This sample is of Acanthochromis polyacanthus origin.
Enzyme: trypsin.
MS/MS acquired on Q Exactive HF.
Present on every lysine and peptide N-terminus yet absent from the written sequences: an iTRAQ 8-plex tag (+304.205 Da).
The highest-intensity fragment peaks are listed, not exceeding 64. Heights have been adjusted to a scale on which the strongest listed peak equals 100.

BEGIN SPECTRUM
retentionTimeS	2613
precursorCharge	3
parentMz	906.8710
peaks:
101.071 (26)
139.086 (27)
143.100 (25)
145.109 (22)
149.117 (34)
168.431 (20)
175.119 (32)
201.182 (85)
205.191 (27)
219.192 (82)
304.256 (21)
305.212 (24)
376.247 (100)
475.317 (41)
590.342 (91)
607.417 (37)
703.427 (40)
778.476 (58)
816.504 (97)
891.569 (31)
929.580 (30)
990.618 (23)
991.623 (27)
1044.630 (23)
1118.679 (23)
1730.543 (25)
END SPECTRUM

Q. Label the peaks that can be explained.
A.
| m/z | ion |
|---|---|
| 101.071 | immonium Q |
| 175.119 | y1 |
| 305.212 | cleaved tag |
| 376.247 | b1 |
| 475.317 | b2 |
| 590.342 | b3 |
| 607.417 | y2 |
| 703.427 | b4 |
| 778.476 | y4 |
| 816.504 | b5 |
| 891.569 | y5 |
| 929.580 | b6 |
| 990.618 | y6 |
| 991.623 | y6 13C |
| 1044.630 | b7 |
| 1118.679 | y7 |

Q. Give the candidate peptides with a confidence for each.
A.
  AVDLLLDSEQIVQVLGNKR [very strong, 99%]

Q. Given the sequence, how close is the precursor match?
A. The m/z should be 906.8706 in theory, so the error is +0.4 ppm.